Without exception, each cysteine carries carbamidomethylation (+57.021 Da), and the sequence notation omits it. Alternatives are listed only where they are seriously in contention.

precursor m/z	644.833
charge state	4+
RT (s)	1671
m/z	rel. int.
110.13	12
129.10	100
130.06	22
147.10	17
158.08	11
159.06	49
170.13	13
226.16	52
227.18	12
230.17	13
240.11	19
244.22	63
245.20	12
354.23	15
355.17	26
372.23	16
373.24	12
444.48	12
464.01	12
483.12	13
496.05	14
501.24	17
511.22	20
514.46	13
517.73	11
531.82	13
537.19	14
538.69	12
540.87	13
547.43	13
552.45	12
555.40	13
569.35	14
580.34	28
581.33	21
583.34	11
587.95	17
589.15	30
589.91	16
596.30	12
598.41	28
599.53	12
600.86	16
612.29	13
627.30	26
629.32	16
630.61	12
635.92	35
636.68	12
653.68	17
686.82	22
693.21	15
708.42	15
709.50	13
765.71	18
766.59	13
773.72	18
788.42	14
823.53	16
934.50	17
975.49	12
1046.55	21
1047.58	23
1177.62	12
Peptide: WADQKQDSSPQKPQEPKPTGVPK
Est. probability: 0.99
Monoisotopic mass: 2575.3031 Da
Cleavages seen: 11 of 22
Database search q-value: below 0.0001
Fragment ions:
- y1+, 147.10
- y2+, 244.22
- y6+, 598.41
- y8+, 823.53
- y10++, 540.87
- y11+, 1177.62
- y11++, 589.15
- y12++, 653.68
- y16+++, 569.35
- b4+, 501.24
- b5+, 629.32
- b9+, 1046.55
- y1-H2O+, 129.10
- y2-H2O+, 226.16
- b2-H2O+, 240.11
- b3-H2O+, 355.17
- b5-NH3+, 612.29
- b11-H2O++, 627.30
- a2+, 230.17
- y6-H2O+ or y11-H2O++, 580.34
- y13-H2O++ or y7-H2O+, 708.42
- imm W, 159.06
- y6+ isotope, 599.53

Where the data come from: Sample origin: Mus musculus. The study asks how the C-terminal domain of the transcriptional coactivator PGC-1α binds RNA and assembles protein complexes in muscle cells. Recombinant His-tagged PGC-1α CTD was used to pull down interacting proteins from C2C12 myotube nuclear extracts, with or without RNase treatment, against no-bait controls; TMT proteomics was also performed. Cleavage enzyme: trypsin. Fragment m/z values are accurate only to about 0.5.